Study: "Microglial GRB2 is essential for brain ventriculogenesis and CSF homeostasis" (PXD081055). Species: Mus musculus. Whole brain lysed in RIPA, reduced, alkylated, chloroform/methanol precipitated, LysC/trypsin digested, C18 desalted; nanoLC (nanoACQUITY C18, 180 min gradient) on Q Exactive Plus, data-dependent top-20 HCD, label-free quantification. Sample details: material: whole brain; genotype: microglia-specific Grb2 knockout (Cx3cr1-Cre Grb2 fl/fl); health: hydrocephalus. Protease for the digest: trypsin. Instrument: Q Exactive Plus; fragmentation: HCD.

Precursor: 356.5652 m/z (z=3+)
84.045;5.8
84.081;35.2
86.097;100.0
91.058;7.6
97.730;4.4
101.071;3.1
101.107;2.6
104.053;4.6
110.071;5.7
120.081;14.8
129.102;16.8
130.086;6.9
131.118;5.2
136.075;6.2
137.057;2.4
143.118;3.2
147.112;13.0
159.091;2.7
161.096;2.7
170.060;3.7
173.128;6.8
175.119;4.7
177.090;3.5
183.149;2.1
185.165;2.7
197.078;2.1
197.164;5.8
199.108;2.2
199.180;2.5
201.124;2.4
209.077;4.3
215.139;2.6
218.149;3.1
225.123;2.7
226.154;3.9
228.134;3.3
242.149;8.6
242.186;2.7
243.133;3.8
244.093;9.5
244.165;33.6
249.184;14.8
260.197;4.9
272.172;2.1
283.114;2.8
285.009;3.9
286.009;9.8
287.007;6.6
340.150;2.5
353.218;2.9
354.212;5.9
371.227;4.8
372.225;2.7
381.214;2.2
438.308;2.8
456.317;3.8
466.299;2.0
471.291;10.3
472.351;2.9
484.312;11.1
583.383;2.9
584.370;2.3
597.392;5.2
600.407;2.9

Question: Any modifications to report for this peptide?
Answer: Negative.

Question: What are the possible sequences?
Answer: KLELLVQPK (confidence 99%)

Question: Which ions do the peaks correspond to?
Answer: {"immonium E-H2O": 84.045, "immonium K-NH3": 84.081, "immonium L/I": 86.097, "immonium Q": 101.071, "a_1": 101.107, "y_1-H2O": 129.102, "y_1-NH3": 130.086, "y_1": 147.112, "int(LE-CO)": 215.139, "int(LE-H2O)": 225.123, "y_2-H2O": 226.154, "int(VQ)": 228.134, "b_2": 242.186, "int(LE)": 243.133, "y_2": 244.165, "b_3-H2O": 353.218, "y_3-H2O": 354.212, "b_3": 371.227, "y_3": 372.225, "a_4": 456.317, "b_4-H2O": 466.299, "y_4": 471.291, "b_4": 484.312, "y_5": 584.370, "b_5": 597.392}

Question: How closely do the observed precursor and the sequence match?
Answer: Error in ppm: -1.2 (calculated m/z 356.5656).

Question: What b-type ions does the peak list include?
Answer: b2, b3, b4 and b5.